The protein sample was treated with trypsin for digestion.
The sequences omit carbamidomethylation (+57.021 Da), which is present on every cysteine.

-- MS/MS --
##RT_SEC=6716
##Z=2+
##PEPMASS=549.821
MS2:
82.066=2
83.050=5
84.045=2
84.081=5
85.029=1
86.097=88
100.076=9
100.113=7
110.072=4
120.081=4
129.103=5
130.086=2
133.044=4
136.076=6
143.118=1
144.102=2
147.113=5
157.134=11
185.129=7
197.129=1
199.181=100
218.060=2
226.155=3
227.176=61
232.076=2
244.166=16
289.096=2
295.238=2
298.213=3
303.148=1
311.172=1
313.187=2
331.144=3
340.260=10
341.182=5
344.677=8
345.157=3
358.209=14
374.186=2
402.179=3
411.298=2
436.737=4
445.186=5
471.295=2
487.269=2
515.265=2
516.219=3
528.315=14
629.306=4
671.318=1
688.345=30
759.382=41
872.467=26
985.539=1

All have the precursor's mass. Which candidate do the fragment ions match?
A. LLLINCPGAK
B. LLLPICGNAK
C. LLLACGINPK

C

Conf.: near certain, 99%
Peak identities: 84.081 is immonium K-NH3, 86.097 is immonium L/I, 129.103 is y1-H2O, 130.086 is y1-NH3, 133.044 is immonium C(cam), 147.113 is y1, 157.134 is int(LA-CO), 185.129 is int(LA), 199.181 is a2, 218.060 is int(CG), 226.155 is y2-H2O, 227.176 is b2, 232.076 is int(AC), 244.166 is y2, 289.096 is int(ACG), 298.213 is int(LLA), 331.144 is int(CGI), 340.260 is b3, 341.182 is y3-NH3, 344.677 is y6^2+, 345.157 is int(LAC), 358.209 is y3, 402.179 is int(LACG), 411.298 is b4, 436.737 is y8^2+, 445.186 is int(CGIN), 471.295 is y4, 528.315 is y5, 671.318 is y6-NH3, 688.345 is y6, 759.382 is y7, 872.467 is y8